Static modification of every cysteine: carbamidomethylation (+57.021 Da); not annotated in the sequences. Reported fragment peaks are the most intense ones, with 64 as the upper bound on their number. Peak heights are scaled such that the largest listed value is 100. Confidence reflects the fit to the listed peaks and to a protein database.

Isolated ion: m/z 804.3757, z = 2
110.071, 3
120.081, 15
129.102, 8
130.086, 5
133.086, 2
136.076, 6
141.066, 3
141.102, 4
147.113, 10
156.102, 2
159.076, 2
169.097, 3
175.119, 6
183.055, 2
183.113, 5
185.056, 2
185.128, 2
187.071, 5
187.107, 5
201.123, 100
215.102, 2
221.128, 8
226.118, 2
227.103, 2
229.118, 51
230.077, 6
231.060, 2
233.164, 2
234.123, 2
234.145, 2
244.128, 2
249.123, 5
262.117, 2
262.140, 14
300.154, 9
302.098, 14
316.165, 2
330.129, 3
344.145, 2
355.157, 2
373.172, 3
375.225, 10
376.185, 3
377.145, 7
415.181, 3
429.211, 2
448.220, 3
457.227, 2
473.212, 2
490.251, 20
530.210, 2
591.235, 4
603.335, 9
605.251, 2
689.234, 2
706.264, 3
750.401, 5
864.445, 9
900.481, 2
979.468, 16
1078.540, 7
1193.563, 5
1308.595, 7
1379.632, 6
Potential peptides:
- DLADDVDNFIDLDK (0.99)
Modified residues: none | Error: +0.4 ppm | Matched intensity: 82% | Bonds covered: 12 of 13 | Neutral mass: 1606.737 Da | Residues whose order the peaks leave open: D1-L2
Assigned peaks:
mz,ion
120.081,Imm-F
129.102,y1-H2O
130.086,y1-NH3
147.113,y1
159.076,int AD-CO
185.128,int LA
187.071,int AD
187.107,int DV-CO
201.123,a2
215.102,int DV
229.118,b2
230.077,int DN
231.060,int DD
234.123,int NF-CO
244.128,y2-H2O
262.117,int NF
262.140,y2
300.154,b3
302.098,int ADD
330.129,int DDV
344.145,int DLD
375.225,y3
376.185,int FID
377.145,int DNF
415.181,b4
457.227,int IDLD
490.251,y4
530.210,b5
603.335,y5
750.401,y6
864.445,y7
979.468,y8
1078.540,y9
1193.563,y10
1308.595,y11
1379.632,y12

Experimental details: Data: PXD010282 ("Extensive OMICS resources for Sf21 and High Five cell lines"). The study's record names Spodoptera frugiperda and Trichoplusia ni. Sample conditions: strain: Sf21; material: cells; extract: tryptic peptides, high pH reversed-phase prefractionated; method: MaxQuant Andromeda peak list, HCD FTMS. The peptides result from digestion with trypsin. Where isotope peaks gave a fragment's charge, it was converted to its singly charged m/z.